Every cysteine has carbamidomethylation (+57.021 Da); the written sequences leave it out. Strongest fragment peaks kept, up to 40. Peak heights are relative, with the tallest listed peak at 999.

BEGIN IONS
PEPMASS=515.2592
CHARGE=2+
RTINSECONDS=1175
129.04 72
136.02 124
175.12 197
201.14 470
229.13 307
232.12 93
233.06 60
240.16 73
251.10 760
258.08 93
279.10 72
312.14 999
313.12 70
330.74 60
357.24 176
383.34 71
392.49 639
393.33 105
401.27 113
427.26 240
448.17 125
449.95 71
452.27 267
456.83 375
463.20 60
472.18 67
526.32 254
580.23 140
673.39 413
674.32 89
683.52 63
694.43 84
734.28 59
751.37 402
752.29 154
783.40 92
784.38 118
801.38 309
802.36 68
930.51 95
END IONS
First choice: VEQFVDHR
Chance of being right: 99%
Chemical formula: C45H68N14O14
Calculated mass: 1028.5039 Da
Mass error: -0.1 ppm
Share of listed intensity explained: 49%
Order taken from the database: none
Fragment assignments:
m/z 175.12: y1
m/z 201.14: a2
m/z 229.13: b2
m/z 312.14: y2
m/z 357.24: b3
m/z 401.27: y6^2
m/z 427.26: y3
m/z 526.32: y4
m/z 673.39: y5
m/z 674.32: y5 isotope
m/z 783.40: y6-H2O
m/z 784.38: y6-NH3
m/z 801.38: y6
m/z 802.36: y6 isotope
m/z 930.51: y7

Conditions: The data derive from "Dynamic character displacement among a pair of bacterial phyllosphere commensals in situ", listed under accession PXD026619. Species listed for the study: Rhizobium sp. Leaf68 and Sphingomonas sp. Leaf257. Digestion of the proteins employed trypsin. These are HCD spectra acquired on Orbitrap Fusion. The fragment scans are low resolution (about ±0.5 m/z).